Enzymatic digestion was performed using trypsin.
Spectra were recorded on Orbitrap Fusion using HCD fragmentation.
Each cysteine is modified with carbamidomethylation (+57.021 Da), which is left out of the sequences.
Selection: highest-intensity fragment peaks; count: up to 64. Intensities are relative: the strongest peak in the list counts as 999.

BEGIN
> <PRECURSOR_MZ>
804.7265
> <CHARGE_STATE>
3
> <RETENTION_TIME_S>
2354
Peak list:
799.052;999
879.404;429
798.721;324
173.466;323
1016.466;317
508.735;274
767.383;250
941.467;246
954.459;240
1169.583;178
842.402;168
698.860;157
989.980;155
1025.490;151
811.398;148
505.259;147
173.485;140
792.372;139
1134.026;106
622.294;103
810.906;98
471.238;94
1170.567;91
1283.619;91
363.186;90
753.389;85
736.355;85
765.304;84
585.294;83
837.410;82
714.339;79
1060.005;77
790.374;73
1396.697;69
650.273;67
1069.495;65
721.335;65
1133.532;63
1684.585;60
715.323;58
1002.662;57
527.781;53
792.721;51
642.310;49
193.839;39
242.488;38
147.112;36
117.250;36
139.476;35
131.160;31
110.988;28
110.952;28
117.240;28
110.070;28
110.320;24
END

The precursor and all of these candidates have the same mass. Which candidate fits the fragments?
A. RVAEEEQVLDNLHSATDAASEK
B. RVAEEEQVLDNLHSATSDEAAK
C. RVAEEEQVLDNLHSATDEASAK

A fits best.

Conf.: very high
Assigned peaks: imm. H = 110.070 | y1 = 147.112 | y3 = 363.186 | b8++ = 471.238 | y5 = 505.259 | y10++ = 508.735 | b9++ = 527.781 | b5 = 585.294 | y12++ = 622.294 | b11++ = 642.310 | b12++ = 698.860 | b6 = 714.339 | y7 = 721.335 | y14++ = 736.355 | b13++ = 767.383 | y8 = 792.372 | precursor-H2O+++ = 798.721 | precursor-NH3+++ = 799.052 | b14++ = 810.906 | b15-H2O++ = 837.410 | b7 = 842.402 | y9 = 879.404 | b8 = 941.467 | b17++ = 954.459 | b18++ = 989.980 | y10 = 1016.466 | b19++ = 1025.490 | b20-H2O++ = 1060.005 | b21++ = 1133.532 | b21++ M+1 = 1134.026 | b10 = 1169.583 | b11 = 1283.619 | b12 = 1396.697